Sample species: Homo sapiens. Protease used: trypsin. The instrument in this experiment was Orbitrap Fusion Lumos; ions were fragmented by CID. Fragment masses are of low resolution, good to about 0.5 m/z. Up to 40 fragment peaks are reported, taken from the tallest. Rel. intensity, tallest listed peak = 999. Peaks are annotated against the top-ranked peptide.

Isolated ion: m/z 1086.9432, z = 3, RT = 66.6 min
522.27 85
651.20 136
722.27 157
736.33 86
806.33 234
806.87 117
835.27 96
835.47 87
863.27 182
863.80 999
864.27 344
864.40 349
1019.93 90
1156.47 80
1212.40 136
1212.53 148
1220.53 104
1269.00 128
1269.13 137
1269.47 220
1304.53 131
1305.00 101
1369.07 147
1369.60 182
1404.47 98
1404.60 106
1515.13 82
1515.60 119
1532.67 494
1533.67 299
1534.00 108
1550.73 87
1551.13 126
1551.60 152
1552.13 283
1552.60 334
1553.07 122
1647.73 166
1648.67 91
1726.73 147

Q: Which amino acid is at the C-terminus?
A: K, lysine.

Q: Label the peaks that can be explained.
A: 522.27: y2, 651.20: y3, 722.27: y4, 835.27: y5, 1220.53: y9, 1532.67: y12, 1647.73: y13, 736.33: b4, 864.40: b5, 806.33: b9(2+), 1726.73: b10, 863.80: b10(2+), 1019.93: b13(2+), 1156.47: b16(2+), 1212.53: b17(2+), 1269.47: b18(2+), 1304.53: b19(2+), 1369.60: b20(2+), 1404.60: b21(2+), 1533.67: y12 M+1, 1648.67: y13 M+1

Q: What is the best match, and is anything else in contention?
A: (tmtpro)-NGFIQSLK(tmtpro)DDPSQSANLLAEAK(tmtpro) (prob. 99%)

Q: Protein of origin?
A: Immunoglobulin G-binding protein A (spa, P38507, Staphylococcus aureus), residues 181 to 202.